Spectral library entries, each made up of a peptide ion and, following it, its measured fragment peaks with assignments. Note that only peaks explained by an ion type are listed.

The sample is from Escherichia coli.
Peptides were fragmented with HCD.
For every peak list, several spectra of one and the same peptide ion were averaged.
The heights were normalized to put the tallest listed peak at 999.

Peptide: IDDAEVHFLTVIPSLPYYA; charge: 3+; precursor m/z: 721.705
157.097 98 int(PS-CO)
167.082 487 int(PS-H2O)
185.092 268 int(PS)
229.118 180 b2
233.129 999 int(PY-CO)
253.118 815 y2
261.124 950 int(PY)
299.139 116 int(YY-CO)
327.134 102 int(YY)
395.230 57 int(PSLP)
424.187 310 int(PYY)
513.235 672 y4
558.292 129 int(PSLPY)
562.276 118 b10-H2O^2
571.280 91 b10^2
611.810 119 b11-H2O^2
620.815 121 b11^2
626.321 70 y5
677.355 81 b12^2
780.350 149 b7
810.399 128 y7
927.420 270 b8
1012.508 62 a9
1040.506 285 b9
1123.544 402 b10-H2O
1141.553 330 b10
1222.612 642 b11-H2O
1240.622 539 b11
1353.706 797 b12
1519.778 86 b14-H2O
Probability correct: 99%

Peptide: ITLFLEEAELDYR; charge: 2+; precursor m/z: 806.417
120.080 376 imm F
136.075 184 imm Y
175.118 205 y1
187.143 432 a2
197.128 467 b2-H2O
215.138 494 b2
310.212 606 b3-H2O
328.223 96 b3
338.181 999 y2
344.197 112 int(TLF-H2O)
362.207 220 int(TLF)
374.243 52 int(LFL)
447.297 131 a4
453.208 102 y3
457.280 123 b4-H2O
475.291 140 b4
566.294 128 y4
695.333 152 y5
766.371 284 y6
895.414 338 y7
1006.445 75 y8-H2O
1024.454 565 y8
1137.540 467 y9
1284.608 306 y10
1397.685 117 y11
Probability correct: 99%

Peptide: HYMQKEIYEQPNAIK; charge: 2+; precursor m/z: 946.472
147.114 103 y1
212.104 83 int(PN)
260.108 70 int(MQ)
260.198 88 y2
273.137 585 a2
283.142 193 int(PNA)
301.132 999 b2
331.236 121 y3
414.162 354 b3-H2O
432.173 140 b3
542.332 530 y5
653.368 121 y6-NH3
670.396 98 y6
688.330 163 b5
799.372 107 b6-H2O
816.886 223 b13^2
873.428 308 b14^2
877.949 149 y14^2
930.456 192 b7
937.477 696 prec-H2O^2
962.499 263 y8
1075.587 187 y9
1093.522 107 b8
1204.625 287 y10
1222.572 144 b9
1332.716 479 y11
1350.629 319 b10
1443.763 103 y12-NH3
1460.789 160 y12
1591.827 436 y13
Probability correct: 99%

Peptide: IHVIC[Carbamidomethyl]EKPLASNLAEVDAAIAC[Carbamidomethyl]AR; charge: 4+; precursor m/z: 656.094
102.056 137 imm E
110.072 130 imm H
159.077 64 int(AS)
175.119 260 y1
183.150 80 int(PL-CO)
187.072 82 int(DA)
201.087 133 int(AE)
211.145 76 int(PL)
215.103 121 int(VD)
223.156 64 a2
246.156 74 y2
251.151 589 b2
258.109 74 int(DAA)
282.182 75 int(PLA)
300.156 74 int(AEV)
350.220 452 b3
371.193 70 int(DAAI)
389.161 82 y3-NH3
406.187 305 y3
463.304 125 b4
477.225 999 y4
590.309 739 y5
605.327 92 b5-H2O
661.346 567 y6
672.860 67 b12-H2O^2
673.353 171 b12-NH3^2
681.865 339 b12^2
729.896 84 b13-NH3^2
732.383 387 y7
738.407 234 b13^2
752.377 127 b6
765.415 64 b14-NH3^2
773.926 190 b14^2
838.447 253 b15^2
847.410 584 y8
880.472 66 b7
945.494 102 b17^2
946.483 179 y9
1075.522 120 y10
Probability correct: 99%

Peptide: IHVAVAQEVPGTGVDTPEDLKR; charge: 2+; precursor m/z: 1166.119
175.119 170 y1
209.140 40 int(HV-CO)
237.135 56 int(HV)
251.151 516 b2
308.172 58 int(HVA)
350.219 480 b3
407.241 91 int(HVAV)
416.299 232 y3
421.256 397 b4
492.333 76 a5
520.326 378 b5
531.325 59 y4
563.370 40 a6
591.362 252 b6
719.423 147 b7
757.421 118 y6
820.468 50 a8
848.463 445 b8
858.469 398 y7
919.538 47 a9
947.534 528 b9
973.499 60 y8
1129.588 79 y10
1157.612 77 prec-NH3^2
1287.653 72 y12
1366.693 49 y13-H2O
1367.690 53 y13-NH3
1384.709 999 y13
1483.776 158 y14
1612.815 118 y15
1723.858 72 y16-NH3
1740.878 89 y16
1811.918 233 y17
1910.989 74 y18
1982.017 81 y19
Probability correct: 99%